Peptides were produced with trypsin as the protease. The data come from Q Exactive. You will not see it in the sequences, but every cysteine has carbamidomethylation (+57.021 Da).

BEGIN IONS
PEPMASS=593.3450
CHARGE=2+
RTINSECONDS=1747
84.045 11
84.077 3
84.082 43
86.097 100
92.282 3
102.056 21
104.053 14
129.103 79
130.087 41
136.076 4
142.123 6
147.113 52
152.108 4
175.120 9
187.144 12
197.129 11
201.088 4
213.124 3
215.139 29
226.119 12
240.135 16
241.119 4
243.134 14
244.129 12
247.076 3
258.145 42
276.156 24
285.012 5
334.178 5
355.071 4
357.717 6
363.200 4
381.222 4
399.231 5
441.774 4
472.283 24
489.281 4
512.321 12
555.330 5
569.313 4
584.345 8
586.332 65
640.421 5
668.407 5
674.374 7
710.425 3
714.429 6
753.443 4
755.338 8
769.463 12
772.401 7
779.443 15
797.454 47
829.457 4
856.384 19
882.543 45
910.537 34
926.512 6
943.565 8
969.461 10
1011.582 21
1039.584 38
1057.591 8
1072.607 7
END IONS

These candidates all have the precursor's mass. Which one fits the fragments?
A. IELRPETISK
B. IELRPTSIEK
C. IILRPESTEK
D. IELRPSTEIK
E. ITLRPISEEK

B, sequence IELRPTSIEK. Matches among the b and y ions: 8 for A, 13 for B, 5 for C, 11 for D and 6 for E.

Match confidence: almost certain, 99%
Explained peaks: y1 = 147.113 | y2 = 276.156 | y6 = 674.374 | y8 = 943.565 | y8(2+) = 472.283 | y9 = 1072.607 | b2 = 243.134 | b4 = 512.321 | b6 = 710.425 | b7 = 797.454 | b7(2+) = 399.231 | b8 = 910.537 | b9 = 1039.584 | y1-H2O = 129.103 | y1-NH3 = 130.087 | y2-H2O = 258.145 | b7-H2O = 779.443 | a2 = 215.139 | a7 = 769.463 | a8 = 882.543 | a9 = 1011.582 | precursor-H2O(2+) = 584.345 | Imm-E-H2O = 84.045 | Imm-K-NH3 = 84.082 | Imm-L/I = 86.097 | Imm-E = 102.056